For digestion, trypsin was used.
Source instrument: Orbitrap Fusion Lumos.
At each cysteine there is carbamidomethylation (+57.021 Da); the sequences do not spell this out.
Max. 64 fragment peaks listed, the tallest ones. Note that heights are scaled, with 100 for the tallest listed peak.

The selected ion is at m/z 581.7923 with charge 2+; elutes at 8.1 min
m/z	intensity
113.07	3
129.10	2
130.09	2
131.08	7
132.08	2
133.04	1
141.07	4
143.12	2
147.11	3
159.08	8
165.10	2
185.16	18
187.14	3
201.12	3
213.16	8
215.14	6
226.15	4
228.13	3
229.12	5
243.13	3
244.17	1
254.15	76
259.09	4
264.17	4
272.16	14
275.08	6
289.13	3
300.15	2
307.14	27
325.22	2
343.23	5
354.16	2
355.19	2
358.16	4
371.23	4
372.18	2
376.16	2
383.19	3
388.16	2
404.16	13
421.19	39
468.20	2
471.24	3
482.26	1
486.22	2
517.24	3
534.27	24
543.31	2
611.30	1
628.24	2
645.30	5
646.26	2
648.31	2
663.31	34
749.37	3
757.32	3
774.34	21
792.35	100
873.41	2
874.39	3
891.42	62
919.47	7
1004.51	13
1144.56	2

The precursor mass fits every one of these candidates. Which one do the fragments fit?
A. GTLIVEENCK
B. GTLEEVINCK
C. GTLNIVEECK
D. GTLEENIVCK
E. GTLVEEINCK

The peptide is GTLVEEINCK (E).

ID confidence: 99%
Assignments: y1 (147.11); y2 (307.14); y3 (421.19); y4 (534.27); y5 (663.31); y6 (792.35); y7 (891.42); y8 (1004.51); b2 (159.08); b3 (272.16); b4 (371.23); y1-H2O (129.10); y1-NH3 (130.09); y2-H2O (289.13); y3-NH3 (404.16); y4-NH3 (517.24); y5-H2O (645.30); y6-H2O (774.34); y6-NH3++ (388.16); y7-H2O (873.41); y7-NH3 (874.39); b2-H2O (141.07); b3-H2O (254.15); b5-H2O (482.26); b6-H2O (611.30); a2 (131.08); a3 (244.17); a4 (343.23); internal LV-CO (185.16); internal TL-CO (187.14); internal VE-CO (201.12); internal LV (213.16); internal TL (215.14); internal IN (228.13); internal VE (229.12); internal EI (243.13); internal EE (259.09); internal NC (275.08); internal EEI-H2O (354.16); internal VEE (358.16); internal EEI (372.18); internal LVEE (471.24); internal EEIN (486.22); immonium C(cam) (133.04)